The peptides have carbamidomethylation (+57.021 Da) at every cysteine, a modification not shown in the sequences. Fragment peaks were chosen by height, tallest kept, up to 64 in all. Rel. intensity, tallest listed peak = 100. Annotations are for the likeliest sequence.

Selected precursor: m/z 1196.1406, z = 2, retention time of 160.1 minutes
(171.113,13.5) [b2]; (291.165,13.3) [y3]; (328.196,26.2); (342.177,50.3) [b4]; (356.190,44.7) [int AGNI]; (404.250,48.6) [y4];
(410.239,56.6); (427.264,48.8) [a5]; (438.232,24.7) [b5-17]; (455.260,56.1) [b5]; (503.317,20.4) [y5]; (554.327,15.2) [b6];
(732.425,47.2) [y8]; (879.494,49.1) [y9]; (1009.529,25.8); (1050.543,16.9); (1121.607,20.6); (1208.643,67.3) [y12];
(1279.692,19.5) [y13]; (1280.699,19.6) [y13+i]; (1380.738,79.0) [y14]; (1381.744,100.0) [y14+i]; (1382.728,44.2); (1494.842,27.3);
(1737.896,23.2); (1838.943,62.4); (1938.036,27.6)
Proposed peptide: VAGNIVTNEITASLEFGTAVLGSK
Confidence in the match: very high
PTMs: none | Elemental formula: C105H175N27O36 | Monoisotopic mass: 2390.2693 Da | Intensity explained: 68% | Measured neutral mass: 2390.267 Da

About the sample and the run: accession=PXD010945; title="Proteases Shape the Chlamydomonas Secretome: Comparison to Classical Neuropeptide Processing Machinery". The sample was prepared from Chlamydomonas reinhardtii. Conditions of this sample: material: soluble secretome of mating gametes; extract: SDS-PAGE gel slice, tryptic digest. Digestion of the proteins employed trypsin. Mass spectrometer used: Orbitrap Fusion.